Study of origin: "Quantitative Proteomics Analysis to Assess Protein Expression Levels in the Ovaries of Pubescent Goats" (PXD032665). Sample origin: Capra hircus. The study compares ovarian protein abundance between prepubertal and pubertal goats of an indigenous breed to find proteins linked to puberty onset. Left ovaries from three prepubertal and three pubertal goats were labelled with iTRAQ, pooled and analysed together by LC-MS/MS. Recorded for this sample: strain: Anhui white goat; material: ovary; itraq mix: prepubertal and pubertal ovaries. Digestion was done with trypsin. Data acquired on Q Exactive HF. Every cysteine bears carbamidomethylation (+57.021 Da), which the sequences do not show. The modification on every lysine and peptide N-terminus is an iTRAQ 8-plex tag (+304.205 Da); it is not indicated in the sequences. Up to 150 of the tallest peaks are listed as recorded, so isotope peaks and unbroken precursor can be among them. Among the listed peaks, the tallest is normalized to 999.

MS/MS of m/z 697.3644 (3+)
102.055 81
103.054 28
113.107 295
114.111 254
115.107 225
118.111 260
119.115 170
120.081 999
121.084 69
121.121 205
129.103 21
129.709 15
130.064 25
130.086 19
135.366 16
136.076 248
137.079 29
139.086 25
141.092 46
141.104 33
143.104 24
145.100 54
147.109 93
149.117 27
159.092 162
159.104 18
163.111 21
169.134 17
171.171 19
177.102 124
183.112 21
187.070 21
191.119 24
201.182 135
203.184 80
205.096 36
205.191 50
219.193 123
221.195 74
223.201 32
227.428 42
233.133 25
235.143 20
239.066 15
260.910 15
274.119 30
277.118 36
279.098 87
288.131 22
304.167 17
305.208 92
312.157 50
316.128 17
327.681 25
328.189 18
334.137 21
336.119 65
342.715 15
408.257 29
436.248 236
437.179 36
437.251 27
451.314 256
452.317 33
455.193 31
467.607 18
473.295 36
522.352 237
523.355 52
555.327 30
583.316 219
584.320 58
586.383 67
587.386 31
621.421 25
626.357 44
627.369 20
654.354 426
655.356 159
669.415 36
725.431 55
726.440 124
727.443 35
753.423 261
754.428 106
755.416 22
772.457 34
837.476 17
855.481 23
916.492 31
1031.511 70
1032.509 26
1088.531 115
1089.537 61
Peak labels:
b3: 654.354
tag reporter: 113.107
b4: 753.423
tag reporter: 118.111
y1: 451.314
tag reporter: 114.111
Imm-Y: 136.076
y2: 522.352
b1: 436.248
tag reporter: 115.107
b2: 583.316
tag reporter: 121.121
tag reporter: 119.115
b3 13C: 655.356
y4: 726.440
GF-CO internal: 177.102
b7: 1088.531
b4 13C: 754.428
tag ion: 305.208
Imm-E: 102.055
b6: 1031.511
YDG internal: 336.119
b7 13C: 1089.537
b2 13C: 584.320
a4: 725.431
y2 13C: 523.355
a3: 626.357
FE internal: 277.118
GF internal: 205.096
y3: 669.415
y4 13C: 727.443
y1 13C: 452.317
b5: 916.492
a2: 555.327
Imm-Y 13C: 137.079
a1: 408.257
b1 13C: 437.251
b6 13C: 1032.509
y5: 855.481
EG internal: 187.070
GFE internal: 334.137
y5-H2O: 837.476
GFE-H2O internal: 316.128
Best hit: MFAVYDGFEGFAK
Confidence: confident
Runners-up: none close
PTMs: only the fixed ones; Mass error: -4.3 ppm; Bond coverage: 12 of 12; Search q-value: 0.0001